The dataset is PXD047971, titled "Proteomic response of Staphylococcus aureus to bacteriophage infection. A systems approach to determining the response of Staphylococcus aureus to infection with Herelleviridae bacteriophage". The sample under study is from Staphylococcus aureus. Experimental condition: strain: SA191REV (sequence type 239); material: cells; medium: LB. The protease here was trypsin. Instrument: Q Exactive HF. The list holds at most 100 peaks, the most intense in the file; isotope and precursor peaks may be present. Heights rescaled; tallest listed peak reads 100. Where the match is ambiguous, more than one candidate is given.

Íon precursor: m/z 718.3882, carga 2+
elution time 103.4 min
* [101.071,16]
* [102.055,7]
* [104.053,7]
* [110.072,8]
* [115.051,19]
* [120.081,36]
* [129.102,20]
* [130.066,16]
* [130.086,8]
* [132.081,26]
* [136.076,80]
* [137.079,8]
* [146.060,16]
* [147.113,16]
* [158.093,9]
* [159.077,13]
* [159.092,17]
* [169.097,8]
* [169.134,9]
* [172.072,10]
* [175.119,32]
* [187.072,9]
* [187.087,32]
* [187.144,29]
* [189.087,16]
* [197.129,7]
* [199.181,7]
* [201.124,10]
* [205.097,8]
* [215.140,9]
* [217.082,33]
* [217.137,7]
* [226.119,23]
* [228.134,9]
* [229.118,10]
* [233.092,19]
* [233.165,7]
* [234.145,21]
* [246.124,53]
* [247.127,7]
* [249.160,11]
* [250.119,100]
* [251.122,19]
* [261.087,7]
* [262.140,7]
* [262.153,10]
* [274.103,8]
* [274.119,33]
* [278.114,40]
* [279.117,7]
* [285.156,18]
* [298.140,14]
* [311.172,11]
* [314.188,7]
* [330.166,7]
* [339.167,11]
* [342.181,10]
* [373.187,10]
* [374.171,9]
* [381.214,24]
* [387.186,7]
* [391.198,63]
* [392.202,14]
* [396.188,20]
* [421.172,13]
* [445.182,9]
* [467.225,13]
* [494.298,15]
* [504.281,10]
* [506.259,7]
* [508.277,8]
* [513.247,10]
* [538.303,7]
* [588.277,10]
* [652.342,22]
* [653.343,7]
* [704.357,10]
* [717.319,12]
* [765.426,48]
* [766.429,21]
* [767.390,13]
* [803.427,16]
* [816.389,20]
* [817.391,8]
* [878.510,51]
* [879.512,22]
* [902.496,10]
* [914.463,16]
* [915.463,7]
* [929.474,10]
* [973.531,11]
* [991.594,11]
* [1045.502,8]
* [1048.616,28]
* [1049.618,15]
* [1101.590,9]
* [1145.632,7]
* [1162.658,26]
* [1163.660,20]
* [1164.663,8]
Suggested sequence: SWNGLIINYLSR
Probability correct: 99%
Modified residues: none
Chemical formula: C66H102N18O18
Calculated mass: 1434.7619 Da
Precursor mass error: -0.1 ppm
Intensity explained: 38%
Cleavages seen: 9 of 11
Protein match: MarR family transcriptional regulator (yybR, A0A380DUY9)
Location: 22-33
Species: Staphylococcus aureus
Neutral mass: 1434.762 Da
Order not shown by the fragments: S1-W2, Y9-L10
Peak assignments: 175.119 is y1 +R, 262.153 is y2 +S, 538.303 is y4 +YL, 652.342 is y5 +N, 765.426 is y6 +I, 878.510 is y7 +I, 991.594 is y8 +L, 1048.616 is y9 +G, 1162.658 is y10 +N, 274.119 is b2 +SW, 445.182 is b4 +NG, 158.093 is y1-NH3, 1145.632 is y10-NH3, 246.124 is a2, 285.156 is internal NGL, 391.198 is internal INY, 504.281 is internal IINY, 136.076 is Imm-Y, 159.092 is Imm-W, 137.079 is Imm-Y isotope, 247.127 is a2 isotope, 392.202 is internal INY isotope, 653.343 is y5 isotope, 766.429 is y6 isotope, 879.512 is y7 isotope, 1049.618 is y9 isotope, 1163.660 is y10 isotope, 1164.663 is y10 2nd isotope
Likely also present: SELPAEINEQLIVEYYSR, 3+, precursor 718.36. Ions: 217.082 is b2, 330.166 is b3, 588.277 is y4, 717.319 is y5, 816.389 is y6, 929.474 is y7